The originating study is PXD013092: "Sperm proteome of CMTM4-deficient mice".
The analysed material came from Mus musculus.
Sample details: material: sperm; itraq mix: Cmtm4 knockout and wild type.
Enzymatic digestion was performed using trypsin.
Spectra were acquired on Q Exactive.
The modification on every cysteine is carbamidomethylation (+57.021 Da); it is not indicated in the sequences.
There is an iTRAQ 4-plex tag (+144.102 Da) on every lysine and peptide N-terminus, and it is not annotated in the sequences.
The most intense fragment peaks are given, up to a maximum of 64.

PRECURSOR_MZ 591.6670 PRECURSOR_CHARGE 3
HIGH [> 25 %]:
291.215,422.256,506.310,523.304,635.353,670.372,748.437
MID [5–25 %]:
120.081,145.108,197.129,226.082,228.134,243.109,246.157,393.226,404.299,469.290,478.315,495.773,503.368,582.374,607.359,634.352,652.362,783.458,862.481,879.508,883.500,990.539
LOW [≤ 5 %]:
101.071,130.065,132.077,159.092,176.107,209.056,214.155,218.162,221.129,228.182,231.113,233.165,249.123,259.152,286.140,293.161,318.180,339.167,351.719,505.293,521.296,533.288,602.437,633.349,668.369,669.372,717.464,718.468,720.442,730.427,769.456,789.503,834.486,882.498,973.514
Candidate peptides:
* TFIEINQIFTMK (0.99)
Modifications: only the fixed ones | Theoretical neutral mass: 1771.9786 Da | Precursor mass error: +0.3 ppm | Cleavages seen: 11 of 11 | Source protein: Solute carrier family 2, facilitated glucose transporter member 5 (Slc2a5, Q9WV38) | Protein positions: 466-477 | Stretches of unproven order: none
Peak assignments: 291.215 = y1 | 422.256 = y2 | 523.304 = y3 | 670.372 = y4 | 783.458 = y5 | 634.352 = y9++ | 246.157 = b1 | 393.226 = b2 | 506.310 = b3 | 635.353 = b4 | 748.437 = b5 | 862.481 = b6 | 990.539 = b7 | 505.293 = y3-H2O | 652.362 = y4-H2O | 730.427 = b5-H2O | 973.514 = b7-NH3 | 218.162 = a1 | 478.315 = a3 | 607.359 = a4 | 720.442 = a5 | 834.486 = a6 | 221.129 = int. FT-CO | 228.134 = int. IN | 231.113 = int. FT-H2O | 243.109 = int. NQ | 249.123 = int. FT | 101.071 = immonium Q | 120.081 = immonium F | 145.108 = cleaved tag